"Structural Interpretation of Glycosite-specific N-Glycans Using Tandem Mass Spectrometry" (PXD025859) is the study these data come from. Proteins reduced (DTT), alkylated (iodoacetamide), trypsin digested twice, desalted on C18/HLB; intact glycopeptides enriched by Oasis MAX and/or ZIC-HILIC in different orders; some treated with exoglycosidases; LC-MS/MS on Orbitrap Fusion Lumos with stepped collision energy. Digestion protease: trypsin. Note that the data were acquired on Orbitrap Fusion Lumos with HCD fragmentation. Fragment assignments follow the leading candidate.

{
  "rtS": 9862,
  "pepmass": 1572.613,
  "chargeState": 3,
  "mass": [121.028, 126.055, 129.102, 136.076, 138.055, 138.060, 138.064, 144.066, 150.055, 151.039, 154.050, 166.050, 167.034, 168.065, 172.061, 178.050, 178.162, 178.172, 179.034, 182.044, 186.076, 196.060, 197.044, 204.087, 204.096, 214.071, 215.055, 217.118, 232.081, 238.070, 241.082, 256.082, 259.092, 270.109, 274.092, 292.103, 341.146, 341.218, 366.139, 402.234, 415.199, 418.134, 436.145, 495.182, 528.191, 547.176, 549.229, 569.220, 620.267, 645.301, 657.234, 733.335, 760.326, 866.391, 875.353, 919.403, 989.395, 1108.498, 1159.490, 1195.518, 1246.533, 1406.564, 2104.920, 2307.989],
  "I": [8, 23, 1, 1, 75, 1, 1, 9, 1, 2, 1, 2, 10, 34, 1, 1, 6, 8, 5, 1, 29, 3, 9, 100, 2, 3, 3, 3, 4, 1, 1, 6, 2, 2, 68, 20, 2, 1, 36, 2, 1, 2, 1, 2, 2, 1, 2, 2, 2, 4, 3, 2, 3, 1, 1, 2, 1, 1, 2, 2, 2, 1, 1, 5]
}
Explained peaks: 645.301 is y5; 760.326 is y6 +D; 875.353 is y7 +D; 989.395 is y8 +N; 1246.533 is y11 +SGL; 1406.564 is y12 +C[Carbamidomethyl]; 415.199 is b3 +LDW; 138.055 is HexNAc fragment oxonium; 144.066 is HexNAc fragment oxonium; 168.065 is HexNAc-2H2O oxonium; 186.076 is HexNAc-H2O oxonium; 204.087 is HexNAc oxonium; 274.092 is NeuAc-H2O oxonium; 292.103 is NeuAc oxonium; 366.139 is HexHexNAc oxonium; 528.191 is Hex2HexNAc oxonium; 657.234 is HexHexNAcNeuAc oxonium; 2104.920 is Y0; 2307.989 is Y1; 136.076 is imm. Y
Sequence: LDWLGN[Glycan:HexNAc6Hex5NeuAc2]C[Carbamidomethyl]SGLNDDSYGYR [fairly high, 90%]
Monoisotopic mass: 4714.8268 Da | Intensity explained: 74% | Source protein: Sodium/potassium-transporting ATPase subunit beta-1 (Atp1b1, P14094) | Species: Mus musculus | Precursor neutral mass: 4714.817 Da